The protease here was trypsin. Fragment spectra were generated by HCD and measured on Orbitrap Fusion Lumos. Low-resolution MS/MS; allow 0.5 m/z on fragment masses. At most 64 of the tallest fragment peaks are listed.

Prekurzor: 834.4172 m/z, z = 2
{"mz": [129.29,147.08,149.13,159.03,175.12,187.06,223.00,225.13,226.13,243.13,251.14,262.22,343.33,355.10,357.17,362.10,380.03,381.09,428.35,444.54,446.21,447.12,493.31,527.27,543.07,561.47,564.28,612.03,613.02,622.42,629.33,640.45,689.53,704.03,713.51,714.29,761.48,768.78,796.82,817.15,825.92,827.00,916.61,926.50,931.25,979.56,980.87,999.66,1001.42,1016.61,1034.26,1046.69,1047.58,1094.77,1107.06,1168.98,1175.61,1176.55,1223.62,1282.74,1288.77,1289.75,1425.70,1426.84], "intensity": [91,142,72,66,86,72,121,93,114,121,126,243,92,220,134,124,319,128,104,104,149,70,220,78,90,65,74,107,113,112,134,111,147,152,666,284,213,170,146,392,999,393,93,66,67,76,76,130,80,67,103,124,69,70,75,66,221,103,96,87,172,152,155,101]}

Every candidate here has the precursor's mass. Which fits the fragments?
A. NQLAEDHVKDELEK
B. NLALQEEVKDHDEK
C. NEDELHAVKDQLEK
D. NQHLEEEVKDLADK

D fits best. Series b and y, matched ions: 6 for A, 4 for B, 3 for C and 19 for D.

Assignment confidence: 0.99
Labelled peaks: 713.51 [y12++], 380.03 [b3], 262.22 [y2], 1175.61 [y10], 493.31 [b4], 761.48 [b13++], 1288.77 [y11], 1425.70 [y12], 704.03 [b12++], 1289.75 [y11 iso1], 446.21 [y4], 689.53 [y6], 147.08 [y1], 362.10 [b3-H2O], 1046.69 [y9], 243.13 [b2], 226.13 [b2-NH3], 622.42 [b5], 612.03 [b10++], 428.35 [y4-H2O], 1176.55 [y10 iso1], 1426.84 [y12 iso1], 225.13 [b2-H2O], 979.56 [b8], 1047.58 [y9 iso1], 561.47 [y5]